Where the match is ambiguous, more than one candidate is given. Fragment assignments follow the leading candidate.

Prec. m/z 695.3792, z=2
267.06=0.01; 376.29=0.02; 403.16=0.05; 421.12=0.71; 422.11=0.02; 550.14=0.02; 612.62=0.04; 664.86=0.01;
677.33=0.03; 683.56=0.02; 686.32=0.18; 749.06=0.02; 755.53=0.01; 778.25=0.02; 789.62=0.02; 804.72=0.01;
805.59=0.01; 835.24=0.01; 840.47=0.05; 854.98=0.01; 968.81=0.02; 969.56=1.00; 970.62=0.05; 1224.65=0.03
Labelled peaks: 267.06: y2 | 421.12: y4 | 550.14: y5 | 840.47: b6 | 969.56: b7 | 1224.65: b10 | 403.16: y4-H2O | 686.32: prec-H2O(2+) | 422.11: y4+i | 970.62: b7+i
Best match: (+229.16)-AVLVDLEPGTM(+15.99) (highly likely) or (+229.16)-AVLVDLEP(+15.99)GTM (less likely)
PTMs: a TMT 6/10/11-plex tag on the N-terminus and oxidation on M11 | Calculated mass: 1388.7424 Da | Error: +1.0 ppm | Intensity explained: 89% | Cleavages seen: 4 of 10 | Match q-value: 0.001 | Termini: one end was not made by the enzyme | Order taken from the database: A1-L6, P8-G9

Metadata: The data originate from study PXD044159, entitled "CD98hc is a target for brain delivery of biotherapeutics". The analysed material came from Homo sapiens. The sample was digested using trypsin. The spectra come from Orbitrap Fusion, and fragmentation was by CID. MS2 resolution: low (0.5 m/z tolerance).